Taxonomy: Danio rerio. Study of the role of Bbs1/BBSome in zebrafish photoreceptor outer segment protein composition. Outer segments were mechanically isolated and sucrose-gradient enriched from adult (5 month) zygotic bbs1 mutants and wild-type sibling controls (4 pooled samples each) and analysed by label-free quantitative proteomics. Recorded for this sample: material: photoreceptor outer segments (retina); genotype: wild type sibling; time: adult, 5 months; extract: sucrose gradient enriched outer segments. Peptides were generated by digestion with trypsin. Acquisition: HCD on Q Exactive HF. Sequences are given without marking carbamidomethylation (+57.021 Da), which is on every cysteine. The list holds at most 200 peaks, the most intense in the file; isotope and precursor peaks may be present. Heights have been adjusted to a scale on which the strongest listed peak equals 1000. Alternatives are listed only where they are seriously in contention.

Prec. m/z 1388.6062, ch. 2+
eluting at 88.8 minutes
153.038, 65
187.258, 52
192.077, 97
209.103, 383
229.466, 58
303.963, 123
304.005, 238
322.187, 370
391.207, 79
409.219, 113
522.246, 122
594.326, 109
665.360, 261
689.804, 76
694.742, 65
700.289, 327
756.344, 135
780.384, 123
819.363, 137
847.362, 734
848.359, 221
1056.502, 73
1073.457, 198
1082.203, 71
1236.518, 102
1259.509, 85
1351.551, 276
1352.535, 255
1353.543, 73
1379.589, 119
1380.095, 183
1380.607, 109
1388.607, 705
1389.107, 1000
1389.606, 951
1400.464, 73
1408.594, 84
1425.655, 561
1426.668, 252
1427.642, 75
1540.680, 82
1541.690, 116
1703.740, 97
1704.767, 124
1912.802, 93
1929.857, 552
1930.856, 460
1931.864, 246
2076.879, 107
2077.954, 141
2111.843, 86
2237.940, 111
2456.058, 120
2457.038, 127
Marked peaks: 594.326 y5+, 665.360 y6+ +A, 780.384 y7+ +D, 1056.502 y9+ +FE, 1425.655 y13+, 1540.680 y14+ +D, 1703.740 y15+ +Y, 1929.857 y17+ +PE, 2076.879 y18+ +F, 209.103 b2+ +AH, 322.187 b3+ +L, 409.219 b4+ +S, 700.289 b6+ +MC, 847.362 b7+ +F, 1073.457 b9+ +PE, 1236.518 b10+ +Y, 1351.551 b11+ +D, 1408.594 b12+ +G, 2111.843 b18+, 1912.802 y17-NH3+, 391.207 b4-H2O+, 522.246 b5-H2O+, 819.363 a7+, 1379.589 precursor-H2O++, 1388.607 precursor++, 848.359 b7+ 13C, 1380.095 precursor-H2O++ 13C, 1380.607 precursor-H2O++ 13C2, 1389.107 precursor++ 13C, 1389.606 precursor++ 13C2, 1426.668 y13+ 13C, 1541.690 y14+ 13C, 1930.856 y17+ 13C, 1931.864 y17+ 13C2
Peptide matches:
1) AHLSMCFPEYDGPNTFEDAGNYIK [near certain, 99%]
Monoisotopic mass: 2775.1945 Da; Precursor error: +1.2 ppm; Explained intensity: 81%; Bond coverage: 13 of 23; From protein: Guanine nucleotide-binding protein (G protein), alpha transducing activity polypeptide 1 (gnat1, Q90WX6); Residues: 277-300; Protein's organism: Danio rerio; Residues whose order the peaks leave open: A1-H2, M5-C6, P8-E9, P13-T15, F16-E17, G20-K24